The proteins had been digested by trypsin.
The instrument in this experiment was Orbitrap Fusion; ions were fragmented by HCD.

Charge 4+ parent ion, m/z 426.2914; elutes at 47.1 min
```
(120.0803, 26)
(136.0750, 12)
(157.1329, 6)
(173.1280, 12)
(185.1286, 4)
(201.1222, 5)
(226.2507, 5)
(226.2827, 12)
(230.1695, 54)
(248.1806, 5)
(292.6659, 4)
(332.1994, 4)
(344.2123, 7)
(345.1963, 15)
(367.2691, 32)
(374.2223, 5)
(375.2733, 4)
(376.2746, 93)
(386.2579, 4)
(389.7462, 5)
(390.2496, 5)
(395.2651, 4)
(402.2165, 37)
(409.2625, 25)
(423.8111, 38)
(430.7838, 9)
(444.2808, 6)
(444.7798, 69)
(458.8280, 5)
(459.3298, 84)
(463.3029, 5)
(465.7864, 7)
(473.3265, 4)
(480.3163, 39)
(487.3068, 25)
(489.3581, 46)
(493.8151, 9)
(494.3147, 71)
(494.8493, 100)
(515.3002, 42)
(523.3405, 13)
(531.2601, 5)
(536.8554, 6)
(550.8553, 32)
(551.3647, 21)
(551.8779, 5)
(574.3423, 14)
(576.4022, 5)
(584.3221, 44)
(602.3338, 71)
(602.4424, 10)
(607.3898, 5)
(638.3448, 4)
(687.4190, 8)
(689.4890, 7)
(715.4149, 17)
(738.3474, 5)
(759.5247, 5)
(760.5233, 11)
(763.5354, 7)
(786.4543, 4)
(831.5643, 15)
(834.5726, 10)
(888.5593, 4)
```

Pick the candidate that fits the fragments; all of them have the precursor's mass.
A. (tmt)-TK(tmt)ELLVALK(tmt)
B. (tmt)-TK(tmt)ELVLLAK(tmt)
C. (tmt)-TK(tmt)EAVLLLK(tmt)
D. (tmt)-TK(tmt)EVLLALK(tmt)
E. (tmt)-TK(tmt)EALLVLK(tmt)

Selected: C, (tmt)-TK(tmt)EAVLLLK(tmt).

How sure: 99%
Labelled peaks: {"376.2746": "y1", "489.3581": "y2", "602.4424": "y3", "409.2625": "b3(2+)", "888.5593": "b4", "444.7798": "b4(2+)", "494.3147": "b5(2+)", "550.8553": "b6(2+)", "230.1695": "whole tag"}